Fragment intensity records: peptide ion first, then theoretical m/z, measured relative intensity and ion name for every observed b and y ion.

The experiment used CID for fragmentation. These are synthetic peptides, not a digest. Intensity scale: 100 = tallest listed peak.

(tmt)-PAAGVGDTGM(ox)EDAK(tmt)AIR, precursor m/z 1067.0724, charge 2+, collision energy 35
(797.4355,100) <b7>
(787.5352,86) <y5>
(1336.7092,57) <y10>
(1346.6096,51) <b12>
(1031.6046,22) <y7>
(625.3871,16) <b5>
(1508.7576,14) <y12>
(526.3187,12) <b4>
(902.5621,12) <y6>
(398.2601,10) <b2>
(980.0165,10) <b16^2+>
(469.2972,8) <b3>
(1664.8475,8) <y14>
(1959.0258,8) <b16>
(682.4086,6) <b6>
(903.9645,6) <y16^2+>
(1735.8846,6) <y15>
(668.8583,4) <y10^2+>
(716.4980,4) <y4>
(832.9274,4) <y14^2+>
(887.9559,4) <b14^2+>
(898.4832,4) <b8>
(955.5046,4) <b9>
(1231.5826,4) <b11>
(1235.6615,4) <y9>
(359.2401,2) <y3>
(868.4459,2) <y15^2+>
(1417.6467,2) <b13>
(1607.8260,2) <y13>

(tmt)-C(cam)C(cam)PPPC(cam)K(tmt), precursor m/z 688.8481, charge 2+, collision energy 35
(827.4647,100) <y5>
(550.2315,59) <b2>
(730.4119,43) <y4>
(633.3591,32) <y3>
(390.2009,23) <b1>
(987.4953,18) <y6>
(647.2842,13) <b3>
(376.2757,12) <y1>
(365.7096,5) <y4^2+>
(1001.4205,5) <b6>
(414.2360,4) <y5^2+>
(536.3064,4) <y2>
(494.2513,3) <y6^2+>
(744.3370,3) <b4>

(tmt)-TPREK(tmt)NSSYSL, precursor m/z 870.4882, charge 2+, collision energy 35
(804.9409,100) <b10^2+>
(761.4249,78) <b9^2+>
(679.8932,34) <b8^2+>
(1409.7587,26) <y10>
(1027.5621,25) <y7>
(705.3829,20) <y10^2+>
(331.2179,17) <b1>
(713.4144,17) <b4>
(584.3718,14) <b3>
(636.3773,12) <b7^2+>
(592.8612,11) <b6^2+>
(535.8398,10) <b5^2+>
(1156.6047,9) <y8>
(656.8566,6) <y9^2+>
(578.8060,3) <y8^2+>
(1521.8425,3) <b9>
(556.2613,2) <y5>
(1070.6722,2) <b5>
(1184.7152,2) <b6>
(514.2847,1) <y7^2+>
(1312.7058,1) <y9>
(1358.7792,1) <b8>

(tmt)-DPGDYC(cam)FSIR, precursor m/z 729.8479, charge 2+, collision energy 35
(1114.4987,100) <y9>
(845.3975,82) <y6>
(614.2983,70) <b4>
(345.1971,60) <b1>
(777.3616,7) <b5>
(937.3923,7) <b6>
(1084.4607,5) <b7>
(1171.4928,5) <b8>
(522.3035,3) <y4>
(557.7529,3) <y9^2+>
(960.4244,3) <y7>
(1017.4459,3) <y8>
(1284.5768,3) <b9>
(375.2350,2) <y3>
(499.2714,2) <b3>
(682.3341,2) <y5>

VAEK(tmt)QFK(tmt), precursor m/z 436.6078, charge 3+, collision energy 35
(376.2757,100) <y1>
(466.7738,65) <b6^2+>
(523.3442,64) <y2>
(569.3552,61) <y5^2+>
(393.2396,48) <b5^2+>
(329.2103,46) <b4^2+>
(651.4027,29) <y3>
(504.8340,28) <y4^2+>
(171.1128,17) <b2>
(326.2050,16) <y3^2+>
(300.1554,9) <b3>
(657.4133,9) <b4>
(604.8738,6) <y6^2+>
(262.1757,2) <y2^2+>
(188.6415,1) <y1^2+>

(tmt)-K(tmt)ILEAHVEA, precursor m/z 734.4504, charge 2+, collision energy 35
(689.9266,100) <b8^2+>
(575.8711,98) <b6^2+>
(625.4053,98) <b7^2+>
(507.3416,21) <b5^2+>
(942.6389,18) <b4>
(1013.6760,18) <b5>
(471.8231,10) <b4^2+>
(587.4281,5) <b1>
(526.2620,4) <y5>
(813.5963,4) <b3>
(455.2249,3) <y4>
(655.3046,3) <y6>
(700.5121,3) <b2>
(1150.7349,3) <b6>
(881.4727,1) <y8>

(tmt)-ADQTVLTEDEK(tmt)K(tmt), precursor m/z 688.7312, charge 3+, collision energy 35
(431.7917,100) <y3^2+>
(824.9797,50) <y10^2+>
(416.2343,39) <b2>
(1202.6102,39) <b9>
(489.3052,28) <y4^2+>
(882.4932,23) <y11^2+>
(367.2704,18) <y2^2+>
(744.4089,18) <b5>
(376.2757,16) <y1>
(660.8924,16) <y7^2+>
(604.3503,15) <y6^2+>
(645.3405,13) <b4>
(857.4930,13) <b6>
(844.9590,12) <b11^2+>
(710.4266,9) <y8^2+>
(760.9504,9) <y9^2+>
(544.2928,8) <b3>
(1087.5833,8) <b8>
(301.2073,7) <b1>
(862.5762,7) <y3>
(1207.6935,7) <y6>
(733.5336,6) <y2>
(1331.6528,6) <b10>
(553.8265,5) <y5^2+>
(958.5406,5) <b7>
(977.6031,5) <y4>
(1106.6458,4) <y5>
(1320.7775,4) <y7>
(1419.8459,2) <y8>

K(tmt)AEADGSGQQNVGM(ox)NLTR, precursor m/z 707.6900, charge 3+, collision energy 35
(689.3306,100) <y13^2+>
(923.4518,51) <b16^2+>
(658.3256,48) <b11^2+>
(601.3041,43) <b10^2+>
(650.3290,30) <y5>
(920.4619,30) <y8>
(809.8882,29) <b14^2+>
(973.9756,25) <b17^2+>
(503.2936,24) <y4>
(537.2749,24) <b9^2+>
(806.4189,24) <y7>
(744.4089,19) <b5>
(801.4304,19) <b6>
(866.9097,18) <b15^2+>
(276.1666,16) <y2>
(888.4624,15) <b7>
(629.3820,14) <b4>
(660.8199,14) <y12^2+>
(588.7932,13) <y10^2+>
(473.2456,11) <b8^2+>
(617.3038,11) <y11^2+>
(1048.5204,11) <y9>
(389.2507,10) <y3>
(524.7639,10) <y9^2+>
(558.3448,10) <b3>
(736.3705,8) <b13^2+>
(945.4839,8) <b8>
(1073.5425,8) <b9>
(746.8441,6) <y14^2+>
(429.3023,5) <b2>
(401.2188,4) <b6^2+>
(444.7349,4) <b7^2+>
(460.7346,4) <y8^2+>
(782.3626,4) <y15^2+>
(882.4025,4) <y17^2+>
(1233.6005,3) <y11>
(372.7081,1) <b5^2+>
(403.7131,1) <y7^2+>
(1176.5790,1) <y10>
(1377.6539,1) <y13>

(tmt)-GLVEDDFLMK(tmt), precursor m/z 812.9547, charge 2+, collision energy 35
(858.4406,100) <b6>
(767.4687,94) <y4>
(743.4137,77) <b5>
(882.4957,67) <y5>
(507.3162,35) <y2>
(1126.5652,35) <y7>
(376.2757,34) <y1>
(400.2757,31) <b2>
(1118.5931,31) <b8>
(628.3867,28) <b4>
(997.5226,28) <y6>
(1249.6335,28) <b9>
(1225.6335,25) <y8>
(499.3441,22) <b3>
(1005.5090,21) <b7>
(620.4003,16) <y3>
(287.1917,13) <b1>
(1338.7177,7) <y9>
(441.7515,2) <y5^2+>
(669.8625,1) <y9^2+>